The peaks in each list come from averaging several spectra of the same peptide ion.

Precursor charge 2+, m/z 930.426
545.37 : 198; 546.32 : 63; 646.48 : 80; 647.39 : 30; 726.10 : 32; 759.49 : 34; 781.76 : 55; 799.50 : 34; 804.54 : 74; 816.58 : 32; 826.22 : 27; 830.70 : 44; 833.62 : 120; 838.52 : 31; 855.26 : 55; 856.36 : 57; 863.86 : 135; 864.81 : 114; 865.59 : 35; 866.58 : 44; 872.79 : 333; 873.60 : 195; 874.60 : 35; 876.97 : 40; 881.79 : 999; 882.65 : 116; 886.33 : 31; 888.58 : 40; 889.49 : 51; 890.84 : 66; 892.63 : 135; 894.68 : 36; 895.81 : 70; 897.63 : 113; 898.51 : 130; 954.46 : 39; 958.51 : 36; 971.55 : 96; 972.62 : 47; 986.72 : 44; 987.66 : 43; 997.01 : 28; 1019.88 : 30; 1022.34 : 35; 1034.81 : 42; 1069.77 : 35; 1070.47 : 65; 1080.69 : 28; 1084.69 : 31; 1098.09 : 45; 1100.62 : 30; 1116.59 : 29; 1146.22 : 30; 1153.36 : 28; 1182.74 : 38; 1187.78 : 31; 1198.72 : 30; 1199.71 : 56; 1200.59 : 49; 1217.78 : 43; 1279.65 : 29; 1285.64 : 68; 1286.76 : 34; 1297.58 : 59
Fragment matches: y5 545.37, y6 +T 646.48, y8 +GT 804.54, y9 +S[+79.9663] 971.55, y10 +L 1084.69, y11 +N 1198.72, y12 +S 1285.64, b8 889.49, y9-17 954.46, y10-98 986.72, y11-98 1100.62, y12-98 1187.78, b9-98 958.51, b11-98 1116.59, b12-18 1297.58, precursor-98^2+ 881.79, y5 iso1 546.32, y6 iso1 647.39, y9 iso1 972.62, y12 iso1 1286.76
Suggested sequence: ISMNESNLS[+79.9663]GTTPTLSK - 85%; alternatively ISMNESNLSGTT[+79.9663]PTLSK - 5%; alternatively ISMNESNLSGT[+79.9663]TPTLSK - 5%
Modifications: phosphorylation on S9
Bond coverage: 7 of 16

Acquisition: The specimen is from Plasmodium falciparum. The fragmentation method was CID. The fragment scans are low resolution (about ±0.5 m/z).